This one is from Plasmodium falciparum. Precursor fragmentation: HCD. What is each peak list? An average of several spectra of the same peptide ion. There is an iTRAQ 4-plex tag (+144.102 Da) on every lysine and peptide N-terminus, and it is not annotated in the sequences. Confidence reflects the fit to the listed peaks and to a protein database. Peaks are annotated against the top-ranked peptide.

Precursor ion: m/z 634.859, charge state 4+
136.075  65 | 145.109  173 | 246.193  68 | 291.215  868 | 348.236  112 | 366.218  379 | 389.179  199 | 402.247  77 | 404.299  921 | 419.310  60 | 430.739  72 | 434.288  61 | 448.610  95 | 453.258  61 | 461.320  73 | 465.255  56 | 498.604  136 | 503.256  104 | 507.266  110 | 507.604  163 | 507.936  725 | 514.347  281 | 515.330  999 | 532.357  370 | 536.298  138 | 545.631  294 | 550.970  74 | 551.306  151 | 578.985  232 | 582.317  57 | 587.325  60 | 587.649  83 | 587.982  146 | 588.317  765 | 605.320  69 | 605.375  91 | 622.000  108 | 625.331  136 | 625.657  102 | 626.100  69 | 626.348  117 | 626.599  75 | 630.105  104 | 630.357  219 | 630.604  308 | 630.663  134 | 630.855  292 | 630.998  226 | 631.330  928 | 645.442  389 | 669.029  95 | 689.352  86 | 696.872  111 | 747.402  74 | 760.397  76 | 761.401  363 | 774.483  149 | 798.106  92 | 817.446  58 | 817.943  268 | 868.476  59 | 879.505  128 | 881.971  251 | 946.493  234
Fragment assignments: y1 (291.215); y2 (404.299); y3 (532.357); y4 (645.442); y5 (774.483); b4++ (366.218); b5++ (430.739); b9++ (761.401); b9+++ (507.936); b10++ (817.943); b10+++ (545.631); b11++ (881.971); b11+++ (588.317); b12++ (946.493); b12+++ (631.330); b13+++ (669.029); y3-H2O (514.347); y3-NH3 (515.330); parent-H2O++++ (630.357); parent-NH3++++ (630.604); internal EK (402.247); tag ion (145.109); parent-NH3++++ isotope (630.855)
Candidate: AQKDEEKMEIQEIQLK
Confidence: 0.99
Other candidates: n/a
Calculated monoisotopic mass: 2535.4065 Da; Share of listed intensity explained: 69%; Cleavages seen: 9 of 15; Residues the ladder does not order: A1-D4, E6-E9